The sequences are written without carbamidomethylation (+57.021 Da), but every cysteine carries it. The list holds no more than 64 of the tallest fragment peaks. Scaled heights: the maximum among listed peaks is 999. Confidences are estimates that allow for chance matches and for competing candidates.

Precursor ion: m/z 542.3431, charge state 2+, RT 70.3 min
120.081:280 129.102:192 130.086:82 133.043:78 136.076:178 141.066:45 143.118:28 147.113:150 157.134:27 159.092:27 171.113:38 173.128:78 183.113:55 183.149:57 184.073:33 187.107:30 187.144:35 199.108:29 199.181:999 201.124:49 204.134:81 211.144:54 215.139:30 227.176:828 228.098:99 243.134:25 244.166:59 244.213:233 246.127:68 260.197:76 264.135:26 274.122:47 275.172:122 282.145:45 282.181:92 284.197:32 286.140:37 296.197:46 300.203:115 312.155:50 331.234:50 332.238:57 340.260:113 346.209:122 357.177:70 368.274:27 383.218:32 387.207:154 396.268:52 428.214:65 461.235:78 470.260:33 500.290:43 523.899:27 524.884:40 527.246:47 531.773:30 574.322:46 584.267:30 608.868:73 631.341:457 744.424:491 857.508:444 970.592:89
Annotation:
m/z 147.11: y1
m/z 204.13: y2
m/z 275.17: y3
m/z 346.21: y4
m/z 461.24: y5
m/z 574.32: y6
m/z 631.34: y7
m/z 744.42: y8
m/z 857.51: y9
m/z 970.59: y10
m/z 227.18: b2
m/z 340.26: b3
m/z 129.10: y1-H2O
m/z 130.09: y1-NH3
m/z 187.11: y2-NH3
m/z 199.18: a2
m/z 143.12: int. LG-CO
m/z 171.11: int. LG
m/z 284.20: int. ILG
m/z 286.14: int. GLD
m/z 357.18: int. GLDA
Candidate: ILILGLDAAGK (99%)
Chemical formula: C50H90N12O14
Theoretical neutral mass: 1082.6699 Da
Intensity explained: 62%
Cleavages seen: 10 of 10
Source protein: ADP-ribosylation factor-like protein 1 (EHI_092730, A0A8U0WQ42)
Residues: 23-33
Organism: Entamoeba histolytica
Precursor neutral mass: 1082.672 Da
Residues whose order the peaks leave open: none

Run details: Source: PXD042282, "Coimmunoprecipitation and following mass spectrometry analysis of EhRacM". The sample material stems from Entamoeba histolytica HM-1:IMSS. Sample details: strain: HM-1:IMSS; material: trophozoites; genotype: HA-EhRacM overexpression; treatment: DSP crosslinking; medium: BIS medium; extract: anti-HA co-immunoprecipitation eluate. The digesting enzyme was trypsin. Measured on Orbitrap Fusion Lumos.